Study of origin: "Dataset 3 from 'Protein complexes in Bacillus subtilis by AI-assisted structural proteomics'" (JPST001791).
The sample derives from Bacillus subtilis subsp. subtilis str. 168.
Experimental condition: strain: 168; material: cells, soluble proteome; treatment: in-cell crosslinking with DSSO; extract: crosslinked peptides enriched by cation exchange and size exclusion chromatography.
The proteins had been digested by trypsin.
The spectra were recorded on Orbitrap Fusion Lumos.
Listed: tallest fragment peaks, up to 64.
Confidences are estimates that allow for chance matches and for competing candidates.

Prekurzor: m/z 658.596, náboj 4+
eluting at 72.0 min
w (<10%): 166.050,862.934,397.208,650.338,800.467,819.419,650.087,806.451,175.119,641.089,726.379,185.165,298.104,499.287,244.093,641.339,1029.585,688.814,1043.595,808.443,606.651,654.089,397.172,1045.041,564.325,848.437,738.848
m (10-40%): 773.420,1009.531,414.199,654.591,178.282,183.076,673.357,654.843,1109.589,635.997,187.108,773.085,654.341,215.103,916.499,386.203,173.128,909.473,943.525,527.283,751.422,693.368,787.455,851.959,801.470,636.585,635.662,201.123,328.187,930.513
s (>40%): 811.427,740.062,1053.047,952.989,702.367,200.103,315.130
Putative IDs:
  AQDVISLSDSNPKLDELLENFKR: 99%
Molecular formula: C114H187N31O40
Intensity explained: 83%
Cleavages seen: 14 of 22
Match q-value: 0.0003
Protein: Acireductone dioxygenase (mtnD, O31669)
Species: Bacillus subtilis
Neutral mass: 2630.355 Da
Order not shown by the fragments: A1-Q2, P12-L17, N20-K22
Fragment matches: y_1 = 175.119, y_4 = 564.325, y_5 = 693.368, y_6 = 806.451, y_12++ = 751.422, y_13++ = 808.443, y_14++ = 851.959, y_15++ = 909.473, y_15+++ = 606.651, y_16++ = 952.989, y_16+++ = 635.662, y_17++ = 1009.531, y_17+++ = 673.357, y_18++ = 1053.047, y_18+++ = 702.367, y_19++ = 1109.589, y_19+++ = 740.062, y_20+++ = 773.085, y_21+++ = 811.427, b_2 = 200.103, b_3 = 315.130, b_4 = 414.199, b_5 = 527.283, b_2-NH3 = 183.076, b_3-NH3 = 298.104, b_4-NH3 = 397.172, b_14-NH3++ = 726.379, a_4 = 386.203, a_5 = 499.287, precursor-H2O++++ = 654.089, precursor-NH3++++ = 654.341, IS-CO internal = 173.128, DV-CO internal = 187.108, IS internal = 201.123, DV internal = 215.103, QD internal = 244.093, DVI internal = 328.187, y_16+++ isotope = 635.997, precursor-NH3++++ isotope = 654.591, precursor-NH3++++ 2nd isotope = 654.843, y_20+++ isotope = 773.420